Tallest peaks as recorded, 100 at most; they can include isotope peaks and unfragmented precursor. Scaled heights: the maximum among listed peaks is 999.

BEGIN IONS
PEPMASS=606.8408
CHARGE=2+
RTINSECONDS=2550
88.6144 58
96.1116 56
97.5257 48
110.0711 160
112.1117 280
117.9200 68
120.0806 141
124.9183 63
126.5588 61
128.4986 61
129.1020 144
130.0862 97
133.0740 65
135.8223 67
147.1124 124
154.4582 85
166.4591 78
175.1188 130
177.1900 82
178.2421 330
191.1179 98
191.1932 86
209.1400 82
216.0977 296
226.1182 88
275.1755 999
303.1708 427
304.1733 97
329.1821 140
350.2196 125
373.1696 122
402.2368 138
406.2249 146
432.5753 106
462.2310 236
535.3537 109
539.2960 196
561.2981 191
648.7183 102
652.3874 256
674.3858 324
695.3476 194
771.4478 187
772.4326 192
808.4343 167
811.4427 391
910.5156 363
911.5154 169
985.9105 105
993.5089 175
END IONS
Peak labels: y1 +K 147.11 | y4 +SNN 462.23 | y5 +V 561.30 | y6 +L 674.39 | y7 +H 811.44 | y7++ 406.22 | y8 +V 910.52 | b2 +(+26.02)-YI 303.17 | b3 +V 402.24 | b4 +H 539.30 | b5 +L 652.39 | y1-H2O 129.10 | y1-NH3 130.09 | y6-NH3++ 329.18 | a2 275.18 | internal IVH 350.22 | imm H 110.07 | b2 isotope 304.17 | y8 isotope 911.52
Candidate peptides:
1. (+26.02)-YIVHLVSNNK (good, 90%)
Modifications: an acetaldehyde adduct on the N-terminus
Calculated mass: 1211.6663 Da
Intensity explained: 56%
Bonds covered: 6 of 9
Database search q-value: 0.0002
Taxon: Prevotella intermedia

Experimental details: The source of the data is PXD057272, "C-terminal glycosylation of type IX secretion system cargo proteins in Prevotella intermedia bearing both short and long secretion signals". Sample source (organism): Prevotella intermedia ATCC 25611 = DSM 20706. The protease here was trypsin. Acquisition was done on Orbitrap Fusion Lumos.